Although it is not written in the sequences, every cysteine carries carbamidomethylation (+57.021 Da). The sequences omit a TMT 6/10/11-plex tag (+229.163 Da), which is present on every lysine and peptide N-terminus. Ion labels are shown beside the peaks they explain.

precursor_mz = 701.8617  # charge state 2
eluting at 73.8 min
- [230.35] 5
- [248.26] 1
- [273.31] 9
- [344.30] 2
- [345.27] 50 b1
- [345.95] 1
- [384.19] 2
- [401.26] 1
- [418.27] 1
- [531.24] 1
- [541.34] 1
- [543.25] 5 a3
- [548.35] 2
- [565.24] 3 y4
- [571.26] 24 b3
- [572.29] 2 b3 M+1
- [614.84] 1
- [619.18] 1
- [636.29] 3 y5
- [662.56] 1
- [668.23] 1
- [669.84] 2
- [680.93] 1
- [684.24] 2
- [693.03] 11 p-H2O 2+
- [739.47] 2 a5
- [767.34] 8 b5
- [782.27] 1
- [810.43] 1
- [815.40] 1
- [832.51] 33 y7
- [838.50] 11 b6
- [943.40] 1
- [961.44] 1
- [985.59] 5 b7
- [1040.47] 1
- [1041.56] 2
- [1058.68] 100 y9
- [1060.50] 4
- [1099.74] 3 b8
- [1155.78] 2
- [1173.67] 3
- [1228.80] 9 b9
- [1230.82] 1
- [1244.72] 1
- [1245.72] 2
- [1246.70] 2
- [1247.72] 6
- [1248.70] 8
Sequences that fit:
1) DPEPVAFNER (high, 99%)
Precursor mass error: -0.2 ppm
Bond coverage: 7 of 9
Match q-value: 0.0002
Organism: Paratrimastix pyriformis
Neutral mass: 1401.709 Da
Residues the ladder does not order: P2-E3, P4-V5

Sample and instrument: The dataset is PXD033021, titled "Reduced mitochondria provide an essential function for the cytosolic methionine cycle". Sampled organism(s): Paratrimastix pyriformis. Sample conditions: material: cells; tmt channels: differential centrifugation subcellular fractions (LOPIT). The protein sample was treated with trypsin for digestion. These are CID spectra acquired on Orbitrap Fusion. Fragment tolerance: 0.5 m/z.